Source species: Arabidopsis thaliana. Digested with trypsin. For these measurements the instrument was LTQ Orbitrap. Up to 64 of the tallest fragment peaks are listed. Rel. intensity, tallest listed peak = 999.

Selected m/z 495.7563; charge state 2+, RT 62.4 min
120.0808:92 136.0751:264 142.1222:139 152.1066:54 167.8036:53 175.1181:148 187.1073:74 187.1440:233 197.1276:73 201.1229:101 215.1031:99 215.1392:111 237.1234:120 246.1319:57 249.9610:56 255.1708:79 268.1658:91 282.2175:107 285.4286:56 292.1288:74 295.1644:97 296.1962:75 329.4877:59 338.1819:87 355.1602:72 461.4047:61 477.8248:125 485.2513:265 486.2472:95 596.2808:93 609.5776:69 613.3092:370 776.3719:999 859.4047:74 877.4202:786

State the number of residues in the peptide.
Length: 7 residues.

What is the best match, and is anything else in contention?
ITYQFYR
Confidence: confident

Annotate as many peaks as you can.
120.0808 -> imm F | 136.0751 -> imm Y | 175.1181 -> y1 | 187.1440 -> a2 | 197.1276 -> b2-H2O | 215.1392 -> b2 | 292.1288 -> YQ internal | 338.1819 -> y2 | 485.2513 -> y3 | 596.2808 -> y4-NH3 | 613.3092 -> y4 | 776.3719 -> y5 | 859.4047 -> y6-H2O | 877.4202 -> y6

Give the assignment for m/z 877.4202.
The ion y6 gives the peak at m/z 877.4202; it corresponds to the last 6 residues (TYQFYR), charge 1+.

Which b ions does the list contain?
b2.

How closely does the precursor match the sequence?
The mass error is +1.0 ppm, as the calculated m/z is 495.7558.

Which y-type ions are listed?
y1, y2, y3, y4, y5 and y6.